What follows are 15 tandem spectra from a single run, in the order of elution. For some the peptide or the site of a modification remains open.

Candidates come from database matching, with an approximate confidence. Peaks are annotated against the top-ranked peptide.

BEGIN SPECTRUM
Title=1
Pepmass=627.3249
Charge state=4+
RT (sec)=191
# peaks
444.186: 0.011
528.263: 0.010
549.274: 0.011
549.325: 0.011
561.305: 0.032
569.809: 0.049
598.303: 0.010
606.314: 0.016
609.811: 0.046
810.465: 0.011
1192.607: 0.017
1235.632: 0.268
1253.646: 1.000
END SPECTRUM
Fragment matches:
y9++ 569.809
b12-H2O 1235.632
b12 1253.646
What it could be:
1) QAELVDQGLEAVDRELAVEEHR (low, 40%)
2) something unlisted (low, 60%)

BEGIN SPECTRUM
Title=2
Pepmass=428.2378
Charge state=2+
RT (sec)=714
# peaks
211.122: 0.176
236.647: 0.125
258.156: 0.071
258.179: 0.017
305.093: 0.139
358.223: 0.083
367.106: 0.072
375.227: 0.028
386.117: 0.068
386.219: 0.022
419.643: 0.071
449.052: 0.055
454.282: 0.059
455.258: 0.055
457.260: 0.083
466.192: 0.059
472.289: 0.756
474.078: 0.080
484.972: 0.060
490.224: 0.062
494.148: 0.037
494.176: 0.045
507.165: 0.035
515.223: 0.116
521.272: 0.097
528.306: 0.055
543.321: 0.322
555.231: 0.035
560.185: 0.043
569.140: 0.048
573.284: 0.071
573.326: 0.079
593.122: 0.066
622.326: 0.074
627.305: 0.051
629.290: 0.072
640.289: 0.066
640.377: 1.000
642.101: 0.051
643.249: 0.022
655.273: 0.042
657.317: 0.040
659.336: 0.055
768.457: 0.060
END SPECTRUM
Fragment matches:
y4++ 236.647
y2-H2O 258.156
y4-H2O 454.282
y4-NH3 455.258
y4 472.289
y5 543.321
y6 640.377
What it could be:
1) SGAPAPVTR (high, 90%)

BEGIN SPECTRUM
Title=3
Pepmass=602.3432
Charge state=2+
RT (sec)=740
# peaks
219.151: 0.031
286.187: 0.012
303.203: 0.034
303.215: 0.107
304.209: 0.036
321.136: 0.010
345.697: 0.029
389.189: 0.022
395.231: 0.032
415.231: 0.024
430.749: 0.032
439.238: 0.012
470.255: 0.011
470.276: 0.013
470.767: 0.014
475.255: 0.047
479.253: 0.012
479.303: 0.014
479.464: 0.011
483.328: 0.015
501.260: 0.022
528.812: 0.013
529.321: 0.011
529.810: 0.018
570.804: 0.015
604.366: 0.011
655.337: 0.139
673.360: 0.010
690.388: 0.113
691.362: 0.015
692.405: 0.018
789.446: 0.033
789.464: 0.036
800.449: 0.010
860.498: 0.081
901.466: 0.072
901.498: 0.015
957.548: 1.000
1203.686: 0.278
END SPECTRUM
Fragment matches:
a2 219.151
y2-NH3 286.187
y2 303.215
y6++ 345.697
y7++ 395.231
b4 415.231
y8++ 430.749
y9-H2O++ 470.276
y9-NH3++ 470.767
y4 475.255
y10++ 528.812
y6-NH3 673.360
y6 690.388
y7 789.464
y8 860.498
b9 901.466
y9 957.548
parent 1203.686
What it could be:
1) FVPAVSKGDKR (very high, 99%)

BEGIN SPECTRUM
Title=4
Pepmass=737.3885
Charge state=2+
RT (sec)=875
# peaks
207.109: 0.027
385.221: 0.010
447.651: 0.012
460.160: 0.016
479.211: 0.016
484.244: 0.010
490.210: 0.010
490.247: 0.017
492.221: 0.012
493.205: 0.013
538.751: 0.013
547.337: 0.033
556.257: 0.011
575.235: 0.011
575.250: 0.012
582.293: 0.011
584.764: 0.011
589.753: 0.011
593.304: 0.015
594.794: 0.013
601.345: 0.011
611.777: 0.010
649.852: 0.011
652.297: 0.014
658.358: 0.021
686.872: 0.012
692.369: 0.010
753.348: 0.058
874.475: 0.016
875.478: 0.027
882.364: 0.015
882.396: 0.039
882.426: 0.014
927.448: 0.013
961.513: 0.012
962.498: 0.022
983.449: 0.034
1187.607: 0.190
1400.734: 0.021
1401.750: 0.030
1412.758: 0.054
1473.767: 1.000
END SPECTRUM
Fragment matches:
y4 547.337
b6-H2O 582.293
y11-NH3++ 649.852
y11++ 658.358
y7 874.475
b9 927.448
y8 961.513
y10 1187.607
parent 1473.767
What it could be:
1) ASKPESPTEPFKR (high, 90%)

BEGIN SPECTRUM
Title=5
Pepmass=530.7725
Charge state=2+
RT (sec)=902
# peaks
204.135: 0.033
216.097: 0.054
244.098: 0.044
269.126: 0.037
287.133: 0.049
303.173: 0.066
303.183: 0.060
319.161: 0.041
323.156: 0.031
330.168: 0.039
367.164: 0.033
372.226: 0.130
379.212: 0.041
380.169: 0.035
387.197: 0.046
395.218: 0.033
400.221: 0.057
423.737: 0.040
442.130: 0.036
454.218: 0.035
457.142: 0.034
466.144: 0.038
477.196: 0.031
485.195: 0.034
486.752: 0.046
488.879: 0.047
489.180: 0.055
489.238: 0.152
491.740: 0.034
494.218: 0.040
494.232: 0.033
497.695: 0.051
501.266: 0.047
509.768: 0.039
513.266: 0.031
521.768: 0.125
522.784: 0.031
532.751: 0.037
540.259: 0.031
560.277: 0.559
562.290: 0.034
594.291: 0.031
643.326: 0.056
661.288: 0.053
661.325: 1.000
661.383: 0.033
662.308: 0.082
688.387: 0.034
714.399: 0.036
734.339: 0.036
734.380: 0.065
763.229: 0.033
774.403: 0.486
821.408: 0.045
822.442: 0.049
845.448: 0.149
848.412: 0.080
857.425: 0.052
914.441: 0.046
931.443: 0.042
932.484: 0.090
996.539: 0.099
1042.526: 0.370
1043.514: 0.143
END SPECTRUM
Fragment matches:
b3 216.097
b4-H2O 269.126
b4 287.133
y2 303.173
a5 372.226
b5 400.221
y4 489.238
b6 501.266
parent-H2O++ 521.768
y5 560.277
y6-H2O 643.326
y6 661.325
y7 774.403
y8 845.448
y9 932.484
What it could be:
1) GASALTAADQR (very high, 99%)

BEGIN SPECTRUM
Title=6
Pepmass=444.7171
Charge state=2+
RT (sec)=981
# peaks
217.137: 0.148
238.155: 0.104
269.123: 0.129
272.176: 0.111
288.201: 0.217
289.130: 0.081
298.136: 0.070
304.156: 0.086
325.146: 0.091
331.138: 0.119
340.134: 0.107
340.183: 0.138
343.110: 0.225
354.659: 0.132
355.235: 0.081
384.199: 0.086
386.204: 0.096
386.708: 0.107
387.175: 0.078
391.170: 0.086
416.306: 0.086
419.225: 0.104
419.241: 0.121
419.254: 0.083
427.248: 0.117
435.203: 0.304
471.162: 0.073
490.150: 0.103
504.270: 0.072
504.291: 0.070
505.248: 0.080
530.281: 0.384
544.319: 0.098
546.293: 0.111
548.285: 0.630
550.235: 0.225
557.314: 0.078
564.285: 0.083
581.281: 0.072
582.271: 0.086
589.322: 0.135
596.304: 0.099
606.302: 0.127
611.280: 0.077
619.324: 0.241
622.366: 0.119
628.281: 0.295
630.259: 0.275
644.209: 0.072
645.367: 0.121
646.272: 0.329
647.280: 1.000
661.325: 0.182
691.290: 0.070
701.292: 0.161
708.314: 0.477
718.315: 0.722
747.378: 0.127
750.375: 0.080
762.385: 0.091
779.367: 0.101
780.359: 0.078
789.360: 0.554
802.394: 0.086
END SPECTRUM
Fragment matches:
y2 304.156
y3 435.203
y4 550.235
y5-NH3 630.259
y5 647.280
y6-NH3 701.292
y6 718.315
y7 789.360
What it could be:
1) VAAPDMER (very high, 99%)

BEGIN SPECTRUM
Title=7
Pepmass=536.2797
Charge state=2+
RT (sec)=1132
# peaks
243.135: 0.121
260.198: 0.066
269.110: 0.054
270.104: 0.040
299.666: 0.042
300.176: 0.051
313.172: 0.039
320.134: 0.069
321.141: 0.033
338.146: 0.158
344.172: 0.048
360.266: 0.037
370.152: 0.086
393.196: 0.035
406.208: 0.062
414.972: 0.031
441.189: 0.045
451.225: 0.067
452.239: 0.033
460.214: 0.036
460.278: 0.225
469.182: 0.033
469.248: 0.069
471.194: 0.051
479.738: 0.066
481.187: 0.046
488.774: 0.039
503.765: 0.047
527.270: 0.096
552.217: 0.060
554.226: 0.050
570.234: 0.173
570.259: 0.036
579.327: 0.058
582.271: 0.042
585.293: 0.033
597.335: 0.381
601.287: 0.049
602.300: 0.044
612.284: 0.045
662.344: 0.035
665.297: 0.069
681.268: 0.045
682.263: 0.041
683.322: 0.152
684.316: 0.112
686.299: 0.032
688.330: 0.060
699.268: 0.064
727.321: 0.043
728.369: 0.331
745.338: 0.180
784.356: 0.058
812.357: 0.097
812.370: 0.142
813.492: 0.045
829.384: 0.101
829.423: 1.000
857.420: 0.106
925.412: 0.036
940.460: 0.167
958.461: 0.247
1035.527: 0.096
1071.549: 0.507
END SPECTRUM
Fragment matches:
b2 243.135
y2 260.198
int. HAE-H2O 320.134
int. HAE 338.146
y7-H2O++ 406.208
y4 460.278
y8++ 479.738
parent-H2O++ 527.270
y5-H2O 579.327
y5 597.335
b5 612.284
b6 683.322
y6 728.369
b7 812.357
y7 829.423
y8-H2O 940.460
y8 958.461
parent 1071.549
What it could be:
1) LETMHAELK (very high, 99%)

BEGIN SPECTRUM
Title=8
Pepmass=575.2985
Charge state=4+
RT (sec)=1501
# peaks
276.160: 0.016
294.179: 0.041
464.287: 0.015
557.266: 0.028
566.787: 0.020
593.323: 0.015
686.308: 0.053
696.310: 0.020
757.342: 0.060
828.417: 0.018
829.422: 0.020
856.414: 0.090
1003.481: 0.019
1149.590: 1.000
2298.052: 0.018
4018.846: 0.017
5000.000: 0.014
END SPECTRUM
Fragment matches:
parent++ 1149.590
What it could be:
1) VMLFGQSGGGAKIATLM[Oxidation]AM[Oxidation]PSAK (very low, 25%)
2) VM[Oxidation]LFGQSGGGAKIATLMAM[Oxidation]PSAK (very low, 20%)
3) VM[Oxidation]LFGQSGGGAKIATLM[Oxidation]AMPSAK (very low, 15%)
4) something unlisted (low, 40%)
Localization is not certain.
Likely interfering peptide: RDEGVEAVFK, charge 2, m/z 575.30; its peaks: y2 294.179, y4 464.287, b5 557.266, b6 686.308, b7 757.342, b8 856.414, b9 1003.481

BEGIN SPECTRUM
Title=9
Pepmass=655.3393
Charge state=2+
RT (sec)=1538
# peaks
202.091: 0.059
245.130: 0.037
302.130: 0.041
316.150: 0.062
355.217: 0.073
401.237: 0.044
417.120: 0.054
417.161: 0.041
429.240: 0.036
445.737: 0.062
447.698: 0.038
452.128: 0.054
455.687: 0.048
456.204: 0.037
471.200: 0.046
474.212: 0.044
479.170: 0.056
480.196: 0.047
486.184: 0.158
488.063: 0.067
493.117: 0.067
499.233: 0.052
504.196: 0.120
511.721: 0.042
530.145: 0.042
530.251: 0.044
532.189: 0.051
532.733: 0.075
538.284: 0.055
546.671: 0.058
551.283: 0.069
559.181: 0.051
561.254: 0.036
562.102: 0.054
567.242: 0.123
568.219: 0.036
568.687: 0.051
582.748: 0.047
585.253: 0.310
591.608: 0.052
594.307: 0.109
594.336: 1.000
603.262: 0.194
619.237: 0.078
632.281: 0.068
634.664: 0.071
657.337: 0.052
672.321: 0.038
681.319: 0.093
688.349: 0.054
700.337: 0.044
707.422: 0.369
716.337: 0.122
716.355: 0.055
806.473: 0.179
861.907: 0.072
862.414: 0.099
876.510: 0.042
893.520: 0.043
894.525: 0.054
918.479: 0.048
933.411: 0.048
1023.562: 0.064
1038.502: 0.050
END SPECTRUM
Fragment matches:
int. ESV 316.150
b4 417.161
b5-H2O 486.184
b5 504.196
b6-H2O 585.253
y5 594.336
b6 603.262
a7 688.349
y6 707.422
b7 716.355
y8 893.520
b10 1038.502
What it could be:
1) DTAESVIPPQPR (high, 90%)

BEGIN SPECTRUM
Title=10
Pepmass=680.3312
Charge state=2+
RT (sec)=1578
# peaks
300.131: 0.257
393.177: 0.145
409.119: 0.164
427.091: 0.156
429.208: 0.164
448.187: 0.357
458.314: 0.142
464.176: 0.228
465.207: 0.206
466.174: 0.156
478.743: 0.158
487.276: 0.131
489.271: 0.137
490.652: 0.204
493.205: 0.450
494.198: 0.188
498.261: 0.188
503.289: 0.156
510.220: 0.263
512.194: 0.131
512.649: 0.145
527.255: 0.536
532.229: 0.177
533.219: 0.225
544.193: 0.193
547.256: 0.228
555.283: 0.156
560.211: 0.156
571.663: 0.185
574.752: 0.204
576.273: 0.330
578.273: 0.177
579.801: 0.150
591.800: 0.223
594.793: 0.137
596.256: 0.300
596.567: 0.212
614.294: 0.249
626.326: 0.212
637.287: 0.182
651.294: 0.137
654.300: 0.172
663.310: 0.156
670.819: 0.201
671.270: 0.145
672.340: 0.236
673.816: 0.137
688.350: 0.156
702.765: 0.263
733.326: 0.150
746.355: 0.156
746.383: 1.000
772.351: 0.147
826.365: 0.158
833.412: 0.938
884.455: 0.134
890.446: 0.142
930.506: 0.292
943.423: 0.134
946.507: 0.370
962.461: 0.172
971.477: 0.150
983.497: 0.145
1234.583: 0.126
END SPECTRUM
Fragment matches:
b3 300.131
int. NNLS 429.208
b5 527.255
b6 614.294
y6 746.383
y7 833.412
y8 946.507
What it could be:
1) ANNNLSPYDVPR (high, 90%)

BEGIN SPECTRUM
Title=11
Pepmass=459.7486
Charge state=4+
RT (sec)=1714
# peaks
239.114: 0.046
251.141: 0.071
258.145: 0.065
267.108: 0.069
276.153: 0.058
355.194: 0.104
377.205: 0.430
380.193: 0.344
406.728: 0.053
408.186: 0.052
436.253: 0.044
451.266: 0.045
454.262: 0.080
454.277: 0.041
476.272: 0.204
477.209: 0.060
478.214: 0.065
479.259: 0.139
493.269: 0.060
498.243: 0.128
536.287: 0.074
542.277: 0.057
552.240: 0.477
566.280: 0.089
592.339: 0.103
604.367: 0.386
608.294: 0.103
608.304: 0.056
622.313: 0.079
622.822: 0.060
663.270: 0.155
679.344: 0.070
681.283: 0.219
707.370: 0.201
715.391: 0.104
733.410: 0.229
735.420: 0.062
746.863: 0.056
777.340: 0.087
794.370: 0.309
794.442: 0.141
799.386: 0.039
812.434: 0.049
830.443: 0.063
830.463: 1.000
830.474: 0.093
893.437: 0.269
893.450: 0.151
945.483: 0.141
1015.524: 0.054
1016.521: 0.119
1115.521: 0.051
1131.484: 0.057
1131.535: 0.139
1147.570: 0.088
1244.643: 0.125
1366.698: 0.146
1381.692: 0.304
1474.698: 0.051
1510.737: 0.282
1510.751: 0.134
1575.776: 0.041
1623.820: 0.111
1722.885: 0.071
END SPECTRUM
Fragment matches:
int. EH-CO 239.114
y2-H2O 258.145
int. EH 267.108
y2 276.153
y3 377.205
int. IEH 380.193
y7-H2O++ 406.728
int. PEKV 454.262
y4 476.272
int. VIEH 479.259
y10++ 566.280
b5 592.339
y5 604.367
y11++ 622.822
y6-H2O 715.391
y6 733.410
y13-H2O++ 746.863
y7 830.463
y8 945.483
y9 1016.521
y10 1131.535
y11 1244.643
y12 1381.692
y13 1510.737
y14 1623.820
y15 1722.885
What it could be:
1) IVIEHLDADPEKVTEK (very high, 99%)

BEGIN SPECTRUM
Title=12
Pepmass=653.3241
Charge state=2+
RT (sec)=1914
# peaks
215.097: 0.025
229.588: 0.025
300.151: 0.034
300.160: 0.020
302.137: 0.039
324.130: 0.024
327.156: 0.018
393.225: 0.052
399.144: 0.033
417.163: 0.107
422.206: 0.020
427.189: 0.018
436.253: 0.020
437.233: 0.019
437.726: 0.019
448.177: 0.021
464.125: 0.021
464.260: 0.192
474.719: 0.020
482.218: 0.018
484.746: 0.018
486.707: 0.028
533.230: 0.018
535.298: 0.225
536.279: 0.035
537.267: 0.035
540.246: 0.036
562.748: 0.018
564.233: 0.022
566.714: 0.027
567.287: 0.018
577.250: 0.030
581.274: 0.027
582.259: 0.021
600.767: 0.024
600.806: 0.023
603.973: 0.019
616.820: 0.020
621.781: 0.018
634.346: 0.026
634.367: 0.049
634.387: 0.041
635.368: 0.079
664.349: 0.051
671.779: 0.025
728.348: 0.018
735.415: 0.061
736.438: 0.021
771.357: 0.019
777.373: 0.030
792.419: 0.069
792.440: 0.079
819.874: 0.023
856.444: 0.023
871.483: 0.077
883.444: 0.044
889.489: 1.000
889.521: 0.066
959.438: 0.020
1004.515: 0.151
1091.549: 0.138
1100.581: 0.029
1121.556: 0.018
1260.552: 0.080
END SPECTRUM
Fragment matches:
b3 302.137
y3 393.225
b4 417.163
y4 464.260
y5 535.298
y11-H2O++ 537.267
y6 634.367
y7 735.415
b8 771.357
y8 792.440
y9-H2O 871.483
y9 889.489
y10 1004.515
y11 1091.549
What it could be:
1) DVSDPGTVAAFAR (very high, 99%)

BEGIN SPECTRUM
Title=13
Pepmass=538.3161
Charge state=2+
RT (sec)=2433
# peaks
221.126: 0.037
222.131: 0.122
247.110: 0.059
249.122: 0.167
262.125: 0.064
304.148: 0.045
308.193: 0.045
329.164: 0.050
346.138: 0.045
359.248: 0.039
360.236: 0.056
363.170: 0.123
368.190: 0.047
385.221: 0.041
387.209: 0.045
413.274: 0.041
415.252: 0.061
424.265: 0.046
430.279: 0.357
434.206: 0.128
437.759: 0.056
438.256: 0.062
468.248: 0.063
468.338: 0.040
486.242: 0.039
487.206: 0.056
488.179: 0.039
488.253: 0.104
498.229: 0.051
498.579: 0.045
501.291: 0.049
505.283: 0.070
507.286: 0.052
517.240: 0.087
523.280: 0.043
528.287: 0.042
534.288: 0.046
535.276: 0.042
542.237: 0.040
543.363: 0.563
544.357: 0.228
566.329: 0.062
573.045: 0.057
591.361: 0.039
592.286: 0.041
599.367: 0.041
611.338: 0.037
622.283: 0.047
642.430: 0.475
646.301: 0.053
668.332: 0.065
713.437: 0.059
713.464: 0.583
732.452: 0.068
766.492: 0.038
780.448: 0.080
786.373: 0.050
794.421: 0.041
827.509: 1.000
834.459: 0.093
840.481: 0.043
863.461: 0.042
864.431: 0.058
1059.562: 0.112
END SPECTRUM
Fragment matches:
a2 221.126
b2 249.122
b3-NH3 346.138
b3 363.170
y4 430.279
b4 434.206
y5 543.363
y6 642.430
y7 713.464
y8 827.509
What it could be:
1) TFNAVLAIAR (very high, 99%)

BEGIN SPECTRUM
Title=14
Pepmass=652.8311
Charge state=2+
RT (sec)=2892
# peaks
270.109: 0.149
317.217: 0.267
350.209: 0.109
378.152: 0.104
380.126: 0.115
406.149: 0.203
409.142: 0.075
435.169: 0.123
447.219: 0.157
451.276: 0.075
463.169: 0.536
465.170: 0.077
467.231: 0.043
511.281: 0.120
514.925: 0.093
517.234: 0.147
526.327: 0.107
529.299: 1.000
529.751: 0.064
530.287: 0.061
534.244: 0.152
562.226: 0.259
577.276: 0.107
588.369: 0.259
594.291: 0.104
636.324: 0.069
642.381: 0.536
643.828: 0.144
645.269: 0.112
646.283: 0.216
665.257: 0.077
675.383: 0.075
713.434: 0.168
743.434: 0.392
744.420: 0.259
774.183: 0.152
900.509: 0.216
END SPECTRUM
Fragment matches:
int. PDG 270.109
y3 317.217
a3 378.152
b3 406.149
a4 435.169
b4 463.169
y5-H2O 511.281
y5 529.299
a5 534.244
b5 562.226
y6 642.381
parent-H2O++ 643.828
b6-H2O 645.269
y7 743.434
What it could be:
1) [Gln->pyro-Glu]-QMYGVTLPDGLK (very high, 99%)

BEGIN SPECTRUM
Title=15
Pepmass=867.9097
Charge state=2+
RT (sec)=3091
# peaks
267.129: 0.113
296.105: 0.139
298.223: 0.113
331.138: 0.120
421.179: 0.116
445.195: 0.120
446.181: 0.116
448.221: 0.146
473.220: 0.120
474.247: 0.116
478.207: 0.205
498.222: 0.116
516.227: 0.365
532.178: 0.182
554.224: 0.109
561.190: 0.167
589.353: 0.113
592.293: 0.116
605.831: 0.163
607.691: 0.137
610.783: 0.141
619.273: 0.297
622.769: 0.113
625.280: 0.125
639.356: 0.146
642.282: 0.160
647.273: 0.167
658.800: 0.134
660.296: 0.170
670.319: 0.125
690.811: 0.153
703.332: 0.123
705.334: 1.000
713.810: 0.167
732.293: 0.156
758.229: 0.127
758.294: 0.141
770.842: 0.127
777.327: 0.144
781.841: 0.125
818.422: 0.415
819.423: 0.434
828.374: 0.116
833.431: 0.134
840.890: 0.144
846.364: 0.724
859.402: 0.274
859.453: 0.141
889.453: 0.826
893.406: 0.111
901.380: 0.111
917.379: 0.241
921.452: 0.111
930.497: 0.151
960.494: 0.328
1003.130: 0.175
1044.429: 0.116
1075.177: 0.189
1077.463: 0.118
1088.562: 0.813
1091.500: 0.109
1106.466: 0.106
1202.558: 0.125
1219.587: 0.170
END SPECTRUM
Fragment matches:
y3 421.179
b4 445.195
y4 478.207
b5-H2O 498.222
b5 516.227
a6 619.273
b6 647.273
y13++ 703.332
y6 705.334
b7-NH3 758.294
y7 818.422
y7 iso1 819.423
b8 846.364
parent-NH3++ 859.402
y8 889.453
y9 960.494
y10 1088.562
y11-NH3 1202.558
y11 1219.587
What it could be:
1) DTLDAMQAALNLGMDR (very high, 99%)

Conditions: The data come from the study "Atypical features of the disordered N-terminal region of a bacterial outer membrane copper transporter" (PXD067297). The sample was taken from Caulobacter vibrioides NA1000. Periplasmic/OM extraction with Zwittergent, FASP digestion with trypsin or trypsin/Glu-C, nanoElute C18 column, timsTOF Pro PASEF, Mascot search. Conditions of this sample: strain: NA1000; medium: PYE. Proteolysis was carried out with trypsin. The instrument in this experiment was timsTOF Pro.